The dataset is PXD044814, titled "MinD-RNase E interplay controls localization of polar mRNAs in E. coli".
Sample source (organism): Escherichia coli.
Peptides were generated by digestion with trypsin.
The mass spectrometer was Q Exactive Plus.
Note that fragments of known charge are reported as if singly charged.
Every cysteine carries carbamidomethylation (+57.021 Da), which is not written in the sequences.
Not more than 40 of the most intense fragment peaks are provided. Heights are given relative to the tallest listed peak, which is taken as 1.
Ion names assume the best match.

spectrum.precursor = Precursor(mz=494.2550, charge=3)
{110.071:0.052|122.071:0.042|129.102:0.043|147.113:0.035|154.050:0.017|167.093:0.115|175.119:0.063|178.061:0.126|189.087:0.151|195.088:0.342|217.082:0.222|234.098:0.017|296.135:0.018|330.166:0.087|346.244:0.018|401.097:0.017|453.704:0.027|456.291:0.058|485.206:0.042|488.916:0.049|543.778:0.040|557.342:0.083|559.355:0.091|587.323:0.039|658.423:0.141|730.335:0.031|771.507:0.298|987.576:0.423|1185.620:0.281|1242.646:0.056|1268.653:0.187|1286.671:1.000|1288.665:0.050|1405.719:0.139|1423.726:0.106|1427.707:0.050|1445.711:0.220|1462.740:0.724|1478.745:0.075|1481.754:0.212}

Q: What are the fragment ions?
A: 175.119 (y1 +R) | 456.291 (y4 +PAI) | 557.342 (y5 +T) | 543.778 (y9 2+) | 1185.620 (y10 +V) | 1286.671 (y11 +T) | 1423.726 (y12 +H) | 195.088 (b2 +GH) | 296.135 (b3 +T) | 1268.653 (y11-H2O) | 1405.719 (y12-H2O) | 453.704 (b8-H2O 2+) | 167.093 (a2) | 189.087 (internal DT-CO) | 217.082 (internal DT) | 330.166 (internal TVE) | 110.071 (imm(H))

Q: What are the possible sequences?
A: GHTVEREDTPAIR (99%)

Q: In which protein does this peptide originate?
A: Large ribosomal subunit protein uL30 (rpmD, P0AG53), residues 33 to 45.

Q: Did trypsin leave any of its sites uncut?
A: No cut occurred after R6, so the count is 1.

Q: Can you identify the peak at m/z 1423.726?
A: Assignment for m/z 1423.726: y12, i.e. the last 12 residues (HTVEREDTPAIR), charge 1+.

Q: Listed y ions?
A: y1, y4, y5, y9, y10, y11 and y12.